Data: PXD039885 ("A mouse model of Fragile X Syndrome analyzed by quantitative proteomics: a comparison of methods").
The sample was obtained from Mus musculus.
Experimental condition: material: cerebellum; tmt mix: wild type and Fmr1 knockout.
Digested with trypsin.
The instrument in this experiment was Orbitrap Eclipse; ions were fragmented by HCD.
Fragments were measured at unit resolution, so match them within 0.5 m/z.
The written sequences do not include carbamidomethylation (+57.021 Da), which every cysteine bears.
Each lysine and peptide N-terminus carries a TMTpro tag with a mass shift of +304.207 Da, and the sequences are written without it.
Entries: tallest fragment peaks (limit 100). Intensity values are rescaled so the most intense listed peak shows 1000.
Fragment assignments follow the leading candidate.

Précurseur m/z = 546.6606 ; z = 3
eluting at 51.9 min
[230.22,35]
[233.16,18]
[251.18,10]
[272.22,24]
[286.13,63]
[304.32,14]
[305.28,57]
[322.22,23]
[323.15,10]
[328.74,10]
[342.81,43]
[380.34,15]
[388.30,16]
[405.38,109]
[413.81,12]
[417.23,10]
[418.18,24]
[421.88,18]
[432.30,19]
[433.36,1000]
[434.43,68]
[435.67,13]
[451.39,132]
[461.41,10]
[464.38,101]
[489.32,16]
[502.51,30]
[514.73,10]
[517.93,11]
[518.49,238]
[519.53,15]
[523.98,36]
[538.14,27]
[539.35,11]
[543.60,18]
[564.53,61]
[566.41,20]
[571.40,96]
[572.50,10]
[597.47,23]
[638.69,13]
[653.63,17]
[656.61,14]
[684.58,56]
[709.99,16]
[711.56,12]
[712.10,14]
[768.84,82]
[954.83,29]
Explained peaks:
- 451.39: y1 +K
- 564.53: y2 +I
- 768.84: y4 +GF
- 954.83: y5 +W
- 571.40: b2 +EH
- 684.58: b3 +L
- 342.81: b3 2+
- 464.38: b5 2+ +WG
- 538.14: b6 2+ +F
- 433.36: y1-H2O
- 572.50: b2 M+1
Possible identities:
1. EHLWGFIK | almost certain
Mods: only the fixed ones
Molecular formula: C67[13C]14H122N14[15N]4O17
Calculated mass: 1636.9586 Da
Precursor error: +0.8 ppm
Share of listed intensity explained: 60%
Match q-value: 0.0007
Precursor neutral mass: 1636.960 Da
Residues whose order the peaks leave open: E1-H2